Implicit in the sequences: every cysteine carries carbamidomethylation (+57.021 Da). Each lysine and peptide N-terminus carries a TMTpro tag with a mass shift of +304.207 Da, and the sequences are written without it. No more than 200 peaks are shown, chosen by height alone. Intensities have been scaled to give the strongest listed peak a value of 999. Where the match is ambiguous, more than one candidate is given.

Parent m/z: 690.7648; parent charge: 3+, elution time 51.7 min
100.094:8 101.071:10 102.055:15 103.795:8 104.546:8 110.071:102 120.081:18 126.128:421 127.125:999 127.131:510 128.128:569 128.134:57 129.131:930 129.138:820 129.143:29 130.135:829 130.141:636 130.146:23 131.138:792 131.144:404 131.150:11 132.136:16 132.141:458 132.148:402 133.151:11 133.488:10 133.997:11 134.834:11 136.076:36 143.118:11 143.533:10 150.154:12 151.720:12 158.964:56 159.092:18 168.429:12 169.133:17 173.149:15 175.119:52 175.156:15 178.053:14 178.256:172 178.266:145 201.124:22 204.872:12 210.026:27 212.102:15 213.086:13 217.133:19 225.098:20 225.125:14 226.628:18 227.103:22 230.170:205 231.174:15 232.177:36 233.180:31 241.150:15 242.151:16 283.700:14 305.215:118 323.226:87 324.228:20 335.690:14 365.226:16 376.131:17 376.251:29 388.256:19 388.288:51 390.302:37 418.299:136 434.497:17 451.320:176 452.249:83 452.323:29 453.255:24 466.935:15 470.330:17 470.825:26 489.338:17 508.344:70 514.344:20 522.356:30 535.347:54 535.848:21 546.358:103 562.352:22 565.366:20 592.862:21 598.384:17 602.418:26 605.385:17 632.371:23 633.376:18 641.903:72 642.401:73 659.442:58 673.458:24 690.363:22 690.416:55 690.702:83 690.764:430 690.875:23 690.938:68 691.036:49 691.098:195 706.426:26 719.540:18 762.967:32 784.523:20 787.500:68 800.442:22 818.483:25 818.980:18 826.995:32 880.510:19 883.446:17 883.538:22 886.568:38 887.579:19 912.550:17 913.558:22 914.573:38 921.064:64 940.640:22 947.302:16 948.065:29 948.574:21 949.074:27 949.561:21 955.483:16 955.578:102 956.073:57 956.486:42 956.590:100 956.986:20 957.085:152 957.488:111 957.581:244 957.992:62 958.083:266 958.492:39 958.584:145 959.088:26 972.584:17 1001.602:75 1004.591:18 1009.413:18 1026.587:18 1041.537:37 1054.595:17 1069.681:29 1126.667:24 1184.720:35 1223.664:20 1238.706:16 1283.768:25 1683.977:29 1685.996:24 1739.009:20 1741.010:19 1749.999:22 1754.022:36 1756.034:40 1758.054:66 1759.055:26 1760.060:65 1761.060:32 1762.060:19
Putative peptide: LQIQVDEKGK - 99%
Modifications: only the fixed ones | Precursor mass error: +2.9 ppm | Bond coverage: 9 of 9 | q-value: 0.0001 | Organism: Mus musculus | Precursor neutral mass: 2069.273 Da
Peak identities: 127.125 [reporter]; 129.131 [reporter]; 130.135 [reporter]; 129.138 [reporter]; 131.138 [reporter]; 130.141 [reporter]; 128.128 [reporter]; 127.131 [reporter]; 132.141 [reporter]; 690.764 [precursor+++]; 126.128 [reporter]; 131.144 [reporter]; 132.148 [reporter]; 451.320 [y1+]; 418.299 [b1+]; 305.215 [tag ion]; 546.358 [b2+]; 1001.602 [b6+]; 642.401 [y6++]; 508.344 [y2+]; 787.500 [b4+]; 659.442 [b3+]; 128.134 [reporter]; 535.347 [y4++]; 886.568 [b5+]; 390.302 [a1+]; 1184.720 [y5+]; 762.967 [y8++]; 826.995 [y9++]; 1069.681 [y4+]; 452.323 [y1+ M+1]; 129.143 [reporter]; 706.426 [y7++]; 470.825 [y3++]; 818.483 [y9-NH3++]; 130.146 [reporter]; 940.640 [y3+]; 535.848 [y4++ M+1]; 592.862 [y5++]; 887.579 [b5+ M+1]; 818.980 [y9-NH3++ M+1]; 132.136 [reporter]; 102.055 [imm. E]; 131.150 [reporter]; 133.151 [reporter]; 101.071 [imm. Q]

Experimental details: The sample analysed here came from Mus musculus. Sample details: material: heart. Proteolysis: trypsin. These are HCD spectra acquired on Orbitrap Fusion Lumos.